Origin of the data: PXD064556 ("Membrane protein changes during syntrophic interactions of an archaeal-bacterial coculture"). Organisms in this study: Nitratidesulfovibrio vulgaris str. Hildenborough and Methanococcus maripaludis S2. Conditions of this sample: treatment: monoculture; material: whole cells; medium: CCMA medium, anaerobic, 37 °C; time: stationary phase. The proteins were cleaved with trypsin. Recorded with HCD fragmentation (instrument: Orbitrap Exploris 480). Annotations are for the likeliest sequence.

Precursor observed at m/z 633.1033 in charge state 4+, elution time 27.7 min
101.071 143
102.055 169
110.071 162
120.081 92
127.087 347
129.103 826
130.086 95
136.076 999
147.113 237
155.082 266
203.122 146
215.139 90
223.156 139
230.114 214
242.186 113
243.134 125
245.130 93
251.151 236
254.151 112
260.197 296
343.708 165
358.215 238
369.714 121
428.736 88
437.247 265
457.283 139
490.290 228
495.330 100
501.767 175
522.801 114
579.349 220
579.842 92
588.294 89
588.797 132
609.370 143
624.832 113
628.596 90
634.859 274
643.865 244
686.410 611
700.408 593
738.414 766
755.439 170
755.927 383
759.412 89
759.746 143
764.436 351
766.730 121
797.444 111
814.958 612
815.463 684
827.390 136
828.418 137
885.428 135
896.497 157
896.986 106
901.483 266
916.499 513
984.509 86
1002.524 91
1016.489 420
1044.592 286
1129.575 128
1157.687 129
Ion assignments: y_1+ (147.113), y_2+ (260.197), y_4+ (490.290), y_6+ (686.410), y_6++ (343.708), y_7+ (815.463), y_8+ (916.499), y_9+ (1044.592), y_9++ (522.801), y_10+ (1157.687), y_10++ (579.349), y_11++ (643.865), y_12++ (700.408), y_13++ (764.436), y_14++ (814.958), y_15++ (896.497), y_19+++ (759.412), b_2+ (155.082), b_3+ (254.151), b_5+ (495.330), b_6+ (609.370), b_7+ (738.414), b_7++ (369.714), b_8+ (901.483), b_9+ (1002.524), b_9++ (501.767), y_1-H2O+ (129.103), y_1-NH3+ (130.086), y_2-H2O+ (242.186), y_7-H2O+ (797.444), y_11-H2O++ (634.859), y_13-H2O++ (755.439), y_13-NH3++ (755.927), b_9-H2O+ (984.509), a_2+ (127.087), prec-H2O++++ (628.596), internal-IE-CO (215.139), internal-TQ (230.114), internal-IE (243.134), Q immonium (101.071), E immonium (102.055), Y immonium (136.076), y_19+++ iso1 (759.746)
First choice: GPVKINEYTQIELKTEPVTELK
Probability correct: 99%
Molecular formula: C114H189N27O37; Monoisotopic mass: 2528.3738 Da; Error: +4.1 ppm; Backbone bonds with an ion: 17 of 21; Precursor neutral mass: 2528.384 Da; Order not shown by the fragments: G1-P2, K4-I5, P17-V18, T19-E20